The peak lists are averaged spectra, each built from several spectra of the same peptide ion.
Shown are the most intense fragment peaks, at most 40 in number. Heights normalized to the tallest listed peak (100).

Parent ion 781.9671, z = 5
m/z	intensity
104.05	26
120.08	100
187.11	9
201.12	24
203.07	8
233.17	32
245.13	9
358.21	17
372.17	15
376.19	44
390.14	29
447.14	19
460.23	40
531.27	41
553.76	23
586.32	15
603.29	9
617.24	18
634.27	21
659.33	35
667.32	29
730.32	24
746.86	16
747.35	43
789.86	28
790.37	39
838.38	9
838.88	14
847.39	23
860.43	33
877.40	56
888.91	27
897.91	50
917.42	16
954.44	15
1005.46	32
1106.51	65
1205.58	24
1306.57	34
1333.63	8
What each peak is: 390.14 [b4], 634.27 [b6], 747.35 [b7], 860.43 [b8], 1306.57 [b12], 789.86 [y16-H2O²⁺], 617.24 [b6-NH3], 730.32 [b7-NH3], 358.21 [int(PFL)], 376.19 [int(FID)], 447.14 [int(DSED)], 586.32 [int(PFLLD)], 104.05 [Imm-M], 120.08 [Imm-F], 790.37 [y16-H2O²⁺ 13C]
Candidate: SGMNPFLLDSEDVFIDLLTDSGTGAVTQSMQAAMMRG, 60%; else another sequence or form, 40%

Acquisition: The biological material was derived from Escherichia coli. The method of fragmentation was HCD.